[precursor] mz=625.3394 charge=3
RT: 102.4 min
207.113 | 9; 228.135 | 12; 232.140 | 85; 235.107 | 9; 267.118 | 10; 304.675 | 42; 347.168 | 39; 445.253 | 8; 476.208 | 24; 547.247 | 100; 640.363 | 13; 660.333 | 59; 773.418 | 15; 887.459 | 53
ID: FSPLTTNLINLLAEN[Deamidated]GR
P(correct): 0.99
Modified residues: deamidation on N15
Molecular formula: C83H136N22O27
Theoretical neutral mass: 1872.9945 Da
Error: +1.0 ppm
Share of listed intensity explained: 87%
Cleavages seen: 8 of 16
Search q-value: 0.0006
Protein match: ATP synthase peripheral stalk subunit OSCP, mitochondrial (ATP5PO, P48047)
Protein positions: 101-117
Order not shown by the fragments: F1-S2, P3-I9, G16-R17
Interpreted peaks: 232.140 y2 | 347.168 y3 | 476.208 y4 | 547.247 y5 | 660.333 y6 | 773.418 y7 | 887.459 y8 | 235.107 b2 | 207.113 a2 | 228.135 internal NL | 640.363 internal PLTTNL

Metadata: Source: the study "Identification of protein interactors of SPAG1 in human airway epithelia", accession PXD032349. Organism of origin: Homo sapiens. The proteins had been digested by trypsin. Fragmentation: HCD; instrument: Q Exactive HF.